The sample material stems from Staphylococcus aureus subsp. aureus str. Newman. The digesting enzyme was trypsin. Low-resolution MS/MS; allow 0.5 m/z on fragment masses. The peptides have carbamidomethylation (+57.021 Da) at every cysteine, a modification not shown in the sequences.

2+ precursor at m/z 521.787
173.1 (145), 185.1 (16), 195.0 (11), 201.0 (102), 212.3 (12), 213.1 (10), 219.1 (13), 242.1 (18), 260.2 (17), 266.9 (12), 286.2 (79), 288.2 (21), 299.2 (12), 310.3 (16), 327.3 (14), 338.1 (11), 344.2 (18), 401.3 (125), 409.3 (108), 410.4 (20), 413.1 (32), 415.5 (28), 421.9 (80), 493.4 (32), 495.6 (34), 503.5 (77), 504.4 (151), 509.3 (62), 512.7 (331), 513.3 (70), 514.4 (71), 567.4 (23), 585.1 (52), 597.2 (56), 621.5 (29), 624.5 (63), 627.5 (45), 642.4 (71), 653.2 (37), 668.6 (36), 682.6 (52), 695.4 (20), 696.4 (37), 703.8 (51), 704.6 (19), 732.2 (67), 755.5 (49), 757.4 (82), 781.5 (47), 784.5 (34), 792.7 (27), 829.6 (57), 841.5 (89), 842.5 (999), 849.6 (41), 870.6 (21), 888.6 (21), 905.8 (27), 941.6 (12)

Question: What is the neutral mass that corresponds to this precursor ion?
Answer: 1041.559 Da, calculated as (m/z − 1.00728) × 2.

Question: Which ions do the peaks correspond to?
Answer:
y7	842.5
prec-H2O^2	512.7
a2	173.1
y3	401.3
b2	201.0
b7	757.4
y7^2	421.9
y2	286.2
y4	514.4
b6	642.4
b6-H2O	624.5
y6	755.5
y5	627.5
b8	888.6
b8-H2O	870.6
b3	288.2
a3	260.2

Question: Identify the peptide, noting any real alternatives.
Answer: TVSQLIDMK(+8.01), 99%